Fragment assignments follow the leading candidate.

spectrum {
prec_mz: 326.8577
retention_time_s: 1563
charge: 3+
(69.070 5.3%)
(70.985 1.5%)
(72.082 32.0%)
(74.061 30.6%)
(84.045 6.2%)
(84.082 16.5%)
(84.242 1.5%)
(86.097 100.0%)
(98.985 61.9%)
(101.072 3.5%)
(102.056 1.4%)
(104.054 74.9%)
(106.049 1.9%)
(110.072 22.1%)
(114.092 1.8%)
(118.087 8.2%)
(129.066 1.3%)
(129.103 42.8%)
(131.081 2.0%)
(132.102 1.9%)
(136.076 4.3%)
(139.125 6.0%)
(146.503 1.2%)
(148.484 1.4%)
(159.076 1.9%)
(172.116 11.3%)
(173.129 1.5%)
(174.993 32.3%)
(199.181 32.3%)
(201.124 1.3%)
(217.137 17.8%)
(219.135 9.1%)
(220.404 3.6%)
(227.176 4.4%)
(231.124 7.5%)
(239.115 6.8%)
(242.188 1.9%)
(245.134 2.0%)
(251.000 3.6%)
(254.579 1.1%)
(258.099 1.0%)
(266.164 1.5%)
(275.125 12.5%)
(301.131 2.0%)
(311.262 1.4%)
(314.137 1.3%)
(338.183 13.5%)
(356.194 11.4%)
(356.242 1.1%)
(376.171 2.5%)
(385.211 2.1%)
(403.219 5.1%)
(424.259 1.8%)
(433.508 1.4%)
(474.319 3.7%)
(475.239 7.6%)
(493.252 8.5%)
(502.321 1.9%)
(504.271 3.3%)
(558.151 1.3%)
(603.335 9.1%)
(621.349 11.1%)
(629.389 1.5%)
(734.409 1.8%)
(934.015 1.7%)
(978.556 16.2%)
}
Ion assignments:
| m/z | ion |
|---|---|
| 118.087 | y_1 |
| 219.135 | y_2 |
| 356.194 | y_3 |
| 493.252 | y_4 |
| 621.349 | y_5 |
| 424.259 | y_7^2 |
| 245.134 | b_2 |
| 201.124 | y_2-H2O |
| 338.183 | y_3-H2O |
| 475.239 | y_4-H2O |
| 603.335 | y_5-H2O |
| 217.137 | a_2 |
| 978.556 | precursor |
| 199.181 | LI-CO internal |
| 227.176 | LI internal |
| 239.115 | HT internal |
| 242.188 | IK internal |
| 266.164 | KH internal |
| 275.125 | HH internal |
| 376.171 | HHT internal |
| 403.219 | KHH internal |
| 504.271 | KHHT internal |
| 72.082 | V immonium |
| 74.061 | T immonium |
| 84.082 | K-NH3 immonium |
| 86.097 | L/I immonium |
| 104.054 | M immonium |
| 110.072 | H immonium |
Candidate: MLIKHHTV
Chance of being right: 99%
PTMs: none | Formula: C44H75N13O10S | Matched intensity: 67% | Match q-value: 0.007 | Precursor neutral mass: 977.551 Da

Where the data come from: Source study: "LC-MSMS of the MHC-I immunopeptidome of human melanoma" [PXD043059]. Species: Homo sapiens. Experimental condition: extract: MHC class I immunoprecipitated peptides. Enzyme: none (no digestion step). The instrument was orbitrap.